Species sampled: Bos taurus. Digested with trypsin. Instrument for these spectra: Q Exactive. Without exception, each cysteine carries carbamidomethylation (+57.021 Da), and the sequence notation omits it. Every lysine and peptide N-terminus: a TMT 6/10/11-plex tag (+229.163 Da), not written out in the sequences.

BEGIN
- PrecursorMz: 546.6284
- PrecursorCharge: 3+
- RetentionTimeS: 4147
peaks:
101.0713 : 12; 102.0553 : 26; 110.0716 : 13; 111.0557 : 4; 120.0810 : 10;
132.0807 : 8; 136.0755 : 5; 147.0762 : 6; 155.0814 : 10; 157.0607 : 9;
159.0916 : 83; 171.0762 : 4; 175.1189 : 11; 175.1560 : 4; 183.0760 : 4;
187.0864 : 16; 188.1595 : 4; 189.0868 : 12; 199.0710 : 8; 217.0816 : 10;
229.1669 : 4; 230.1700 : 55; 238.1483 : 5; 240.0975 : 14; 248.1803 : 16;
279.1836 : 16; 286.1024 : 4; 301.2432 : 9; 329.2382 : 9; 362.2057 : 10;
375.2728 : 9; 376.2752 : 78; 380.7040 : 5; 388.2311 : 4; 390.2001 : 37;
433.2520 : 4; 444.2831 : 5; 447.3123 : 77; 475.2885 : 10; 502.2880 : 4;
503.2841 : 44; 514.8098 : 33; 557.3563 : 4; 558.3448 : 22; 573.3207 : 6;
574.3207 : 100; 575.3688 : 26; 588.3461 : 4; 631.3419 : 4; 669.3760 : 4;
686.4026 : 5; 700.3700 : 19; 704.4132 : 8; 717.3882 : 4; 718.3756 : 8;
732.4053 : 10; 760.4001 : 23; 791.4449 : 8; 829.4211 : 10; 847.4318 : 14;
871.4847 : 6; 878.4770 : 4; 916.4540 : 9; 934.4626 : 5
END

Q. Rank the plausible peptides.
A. CLAWSSEQAK
Confidence in the match: firm, 99%

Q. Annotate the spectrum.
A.
m/z 376.2752: y_1
m/z 447.3123: y_2
m/z 575.3688: y_3
m/z 704.4132: y_4
m/z 791.4449: y_5
m/z 878.4770: y_6
m/z 390.2001: b_1
m/z 503.2841: b_2
m/z 574.3207: b_3
m/z 760.4001: b_4
m/z 847.4318: b_5
m/z 934.4626: b_6
m/z 557.3563: y_3-H2O
m/z 558.3448: y_3-NH3
m/z 686.4026: y_4-H2O
m/z 829.4211: b_5-H2O
m/z 916.4540: b_6-H2O
m/z 362.2057: a_1
m/z 475.2885: a_2
m/z 732.4053: a_4
m/z 189.0868: int(SE-CO)
m/z 199.0710: int(SE-H2O)
m/z 217.0816: int(SE)
m/z 101.0713: Q immonium
m/z 102.0553: E immonium
m/z 159.0916: W immonium
m/z 230.1700: intact tag

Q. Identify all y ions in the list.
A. y1, y2, y3, y4, y5 and y6.

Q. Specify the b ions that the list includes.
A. b1, b2, b3, b4, b5 and b6.